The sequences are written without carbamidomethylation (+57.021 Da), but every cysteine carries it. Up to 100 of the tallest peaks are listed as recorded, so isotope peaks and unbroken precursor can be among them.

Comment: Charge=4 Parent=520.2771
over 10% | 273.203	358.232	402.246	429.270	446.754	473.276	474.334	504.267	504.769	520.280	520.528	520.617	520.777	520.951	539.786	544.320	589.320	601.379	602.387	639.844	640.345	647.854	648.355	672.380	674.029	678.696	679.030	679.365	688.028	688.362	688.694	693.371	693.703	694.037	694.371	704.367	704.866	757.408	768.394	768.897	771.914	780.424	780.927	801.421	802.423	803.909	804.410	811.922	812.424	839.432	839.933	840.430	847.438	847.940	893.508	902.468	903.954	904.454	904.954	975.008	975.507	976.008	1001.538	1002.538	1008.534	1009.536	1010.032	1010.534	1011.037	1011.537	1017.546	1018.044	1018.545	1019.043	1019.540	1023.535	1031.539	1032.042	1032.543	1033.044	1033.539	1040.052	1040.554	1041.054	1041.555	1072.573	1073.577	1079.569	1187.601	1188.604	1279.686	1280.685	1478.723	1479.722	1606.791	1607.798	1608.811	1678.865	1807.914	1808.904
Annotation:
601.379,z5
446.754,z7++ +YQ
504.267,z8++ +D
539.786,z9++ +A
589.320,z10++ +V
639.844,z11++ +T
704.367,z12++ +E
768.394,z13++ +Q
839.432,z15++ +AA
903.954,z16++ +E
273.203,c2 +RV
402.246,c3 +E
544.320,c5 +AA
672.380,c6 +Q
801.421,c7 +E
902.468,c8 +T
1001.538,c9 +V
1072.573,c10 +A
1187.601,c11 +D
1478.723,c13 +YQ
1606.791,c14 +Q
975.008,c17++ +TIK
602.387,z5+H
893.508,z7+H
1008.534,z8+H
1079.569,z9+H
1279.686,z11+H
1678.865,z15+H
1807.914,z16+H
520.280,p++++
693.371,p+++
504.769,z8++ isotope
520.528,p++++ isotope
520.777,p++++ 2nd isotope
640.345,z11++ isotope
704.866,z12++ isotope
768.897,z13++ isotope
802.423,c7 isotope
839.933,z15++ isotope
840.430,z15++ 2nd isotope
904.454,z16++ isotope
904.954,z16++ 2nd isotope
975.507,c17++ isotope
976.008,c17++ 2nd isotope
1002.538,c9 isotope
1073.577,c10 isotope
1188.604,c11 isotope
1280.685,z11+H isotope
1479.722,c13 isotope
1607.798,c14 isotope
1608.811,c14 2nd isotope
1808.904,z16+H isotope
Ranking:
#1 RVEAAQETVADYQQTIKK (near certain)
Formula: C89H148N26O31 | Mass error: -0.5 ppm | Matched intensity: 45% | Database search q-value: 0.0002 | Protein: Dynactin subunit 1 (Dctn1, O08788) | Neutral mass: 2077.079 Da | Order taken from the database: R1-V2, Y12-Q13, T15-K17

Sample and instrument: Material from Mus musculus was analysed. Sample details: run type: fraction series; strain: C57BL/6; material: hippocampus; extract: synaptosome fraction; treatment: DSSO cross-linking; fraction: SCX fraction 18. Digestion of the proteins employed trypsin. Spectra were acquired by ETD fragmentation; the instrument was LTQ Orbitrap Elite.